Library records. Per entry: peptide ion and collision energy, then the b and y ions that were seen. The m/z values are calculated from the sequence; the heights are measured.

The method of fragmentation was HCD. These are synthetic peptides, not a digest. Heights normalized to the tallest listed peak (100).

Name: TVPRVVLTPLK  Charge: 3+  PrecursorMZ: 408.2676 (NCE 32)
769.518; I=3 (y7)
765.498; I=1 (b7)
652.414; I=2 (b6)
571.381; I=2 (y5)
561.374; I=2 (y10 2+)
553.346; I=2 (b5)
511.840; I=100 (y9 2+)
463.313; I=1 (y8 2+)
458.297; I=6 (y4)
454.277; I=1 (b4)
357.250; I=35 (y3)
260.197; I=9 (y2)
201.123; I=26 (b2)
147.113; I=44 (y1)

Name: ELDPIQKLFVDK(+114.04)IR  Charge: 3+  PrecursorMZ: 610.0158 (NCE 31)
1260.742; I=4 (y9)
1132.684; I=10 (y8)
1084.604; I=2 (b9)
1004.589; I=24 (y7)
937.535; I=4 (b8)
891.505; I=43 (y6)
849.999; I=1 (y13 2+)
824.451; I=2 (b7)
793.457; I=42 (y12 2+)
744.436; I=51 (y5)
735.943; I=100 (y11 2+)
696.356; I=2 (b6)
687.417; I=27 (y10 2+)
645.368; I=63 (y4)
630.875; I=18 (y9 2+)
568.298; I=1 (b5)
566.846; I=11 (y8 2+)
530.341; I=16 (y3)
446.256; I=4 (y6 2+)
372.722; I=5 (y5 2+)
358.161; I=3 (b3)
323.188; I=3 (y4 2+)
288.203; I=8 (y2)
243.134; I=8 (b2)
175.119; I=11 (y1)

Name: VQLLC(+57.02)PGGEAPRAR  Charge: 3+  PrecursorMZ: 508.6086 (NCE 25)
712.875; I=6 (y13 2+)
648.846; I=100 (y12 2+)
592.304; I=40 (y11 2+)
535.762; I=30 (y10 2+)
455.746; I=23 (y9 2+)
454.302; I=2 (b4)
341.218; I=9 (b3)
228.134; I=27 (b2)

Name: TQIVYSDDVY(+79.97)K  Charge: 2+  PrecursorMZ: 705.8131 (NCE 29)
1181.513; I=74 (y9)
1068.429; I=74 (y8)
969.360; I=83 (y7)
806.297; I=36 (y6)
719.265; I=6 (y5)
604.238; I=7 (y4)
489.211; I=6 (y3)
442.266; I=11 (b4)
390.142; I=18 (y2)
343.198; I=49 (b3)
230.114; I=100 (b2)
147.113; I=2 (y1)

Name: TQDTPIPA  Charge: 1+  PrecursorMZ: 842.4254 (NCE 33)
656.325; I=10 (b6)
543.241; I=21 (b5)
446.188; I=35 (b4)
397.245; I=12 (y4)
345.140; I=27 (b3)
230.114; I=42 (b2)
187.108; I=100 (y2)

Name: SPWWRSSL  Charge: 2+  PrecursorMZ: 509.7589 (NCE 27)
931.478; I=6 (y7)
887.416; I=4 (b7)
834.426; I=100 (y6)
800.384; I=3 (b6)
713.352; I=3 (b5)
648.346; I=80 (y5)
557.251; I=2 (b4)
466.243; I=97 (y7 2+)
462.267; I=19 (y4)
444.212; I=5 (b7 2+)
417.716; I=21 (y6 2+)
400.696; I=4 (b6 2+)
371.171; I=13 (b3)
357.180; I=3 (b5 2+)
219.134; I=3 (y2)
185.092; I=28 (b2)
132.102; I=6 (y1)

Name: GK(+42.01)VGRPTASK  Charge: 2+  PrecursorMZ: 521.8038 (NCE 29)
896.495; I=40 (b9)
815.473; I=87 (y8)
809.463; I=42 (b8)
738.426; I=9 (b7)
716.405; I=74 (y7)
659.383; I=2 (y6)
540.325; I=23 (b5)
503.282; I=14 (y5)
493.293; I=17 (y9 2+)
448.751; I=5 (b9 2+)
408.240; I=15 (y8 2+)
405.235; I=2 (b8 2+)
327.203; I=13 (b3)
305.182; I=8 (y3)
234.145; I=32 (y2)
228.134; I=100 (b2)
147.113; I=30 (y1)

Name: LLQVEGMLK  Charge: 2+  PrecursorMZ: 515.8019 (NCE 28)
917.512; I=20 (y8)
804.428; I=100 (y7)
676.370; I=54 (y6)
577.301; I=22 (y5)
459.260; I=11 (y8 2+)
448.259; I=13 (y4)
402.718; I=11 (y7 2+)
355.234; I=12 (b3)
260.197; I=10 (y2)
227.175; I=36 (b2)
147.113; I=32 (y1)

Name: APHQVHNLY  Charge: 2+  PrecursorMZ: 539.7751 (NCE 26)
910.453; I=11 (y7)
897.469; I=2 (b8)
784.385; I=6 (b7)
773.394; I=5 (y6)
670.342; I=9 (b6)
645.336; I=4 (y5)
546.267; I=7 (y4)
533.283; I=4 (b5)
504.257; I=20 (y8 2+)
455.730; I=100 (y7 2+)
449.238; I=47 (b8 2+)
434.215; I=2 (b4)
409.208; I=3 (y3)
392.696; I=43 (b7 2+)
335.675; I=5 (b6 2+)
306.156; I=5 (b3)
295.165; I=8 (y2)
182.081; I=5 (y1)
169.097; I=4 (b2)

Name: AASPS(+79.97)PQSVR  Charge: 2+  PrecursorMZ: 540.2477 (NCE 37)
850.382; I=5 (y7)
586.331; I=100 (y5)
489.278; I=22 (y4)
469.211; I=7 (y8 2+)
425.695; I=36 (y7 2+)
361.219; I=21 (y3)
293.669; I=23 (y5 2+)
274.187; I=5 (y2)
230.114; I=8 (b3)
175.119; I=21 (y1)
143.081; I=25 (b2)

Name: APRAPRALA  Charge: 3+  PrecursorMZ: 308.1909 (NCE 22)
527.330; I=2 (y5)
430.277; I=1 (y4)
426.264; I=100 (y8 2+)
417.259; I=43 (b8 2+)
377.738; I=5 (y7 2+)
360.717; I=13 (b7 2+)
325.198; I=8 (b3)

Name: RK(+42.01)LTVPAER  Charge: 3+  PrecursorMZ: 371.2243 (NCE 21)
640.414; I=28 (b5)
571.320; I=2 (y5)
541.346; I=40 (b4)
472.251; I=100 (y4)
440.298; I=9 (b3)
375.199; I=13 (y3)
327.214; I=2 (b2)
320.711; I=1 (b5 2+)
304.162; I=3 (y2)
271.176; I=8 (b4 2+)
236.629; I=66 (y4 2+)
175.119; I=4 (y1)